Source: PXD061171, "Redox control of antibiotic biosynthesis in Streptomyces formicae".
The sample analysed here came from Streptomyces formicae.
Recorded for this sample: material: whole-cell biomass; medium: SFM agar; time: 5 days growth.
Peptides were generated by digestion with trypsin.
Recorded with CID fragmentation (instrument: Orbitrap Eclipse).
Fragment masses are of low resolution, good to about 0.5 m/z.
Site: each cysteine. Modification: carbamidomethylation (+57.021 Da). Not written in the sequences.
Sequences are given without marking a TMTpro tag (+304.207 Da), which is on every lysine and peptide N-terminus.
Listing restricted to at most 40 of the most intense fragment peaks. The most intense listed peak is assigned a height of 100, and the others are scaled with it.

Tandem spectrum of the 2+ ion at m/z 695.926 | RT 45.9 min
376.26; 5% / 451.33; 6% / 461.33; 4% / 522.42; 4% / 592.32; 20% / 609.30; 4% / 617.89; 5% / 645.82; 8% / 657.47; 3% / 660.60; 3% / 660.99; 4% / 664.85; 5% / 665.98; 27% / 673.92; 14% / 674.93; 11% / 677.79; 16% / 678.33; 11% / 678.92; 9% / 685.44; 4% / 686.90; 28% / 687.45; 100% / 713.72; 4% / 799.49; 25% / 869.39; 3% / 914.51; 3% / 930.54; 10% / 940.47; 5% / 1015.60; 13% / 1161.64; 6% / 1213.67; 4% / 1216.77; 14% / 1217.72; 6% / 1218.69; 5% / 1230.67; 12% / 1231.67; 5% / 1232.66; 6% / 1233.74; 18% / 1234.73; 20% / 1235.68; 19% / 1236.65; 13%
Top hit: RALVVTASNR (high, 90%)
Chemical formula: C53[13C]7H108N18[15N]2O17; Calculated mass: 1389.8377 Da; Bonds covered: 3 of 9; Precursor neutral mass: 1389.837 Da; Order not fixed by the main ion series: A2-A7, S8-N9
Ions assigned: 376.26 = y3; 461.33 = b1; 686.90 = p-H2O++; 930.54 = y9; 1015.60 = b7; 1216.77 = b9; 1217.72 = b9 iso1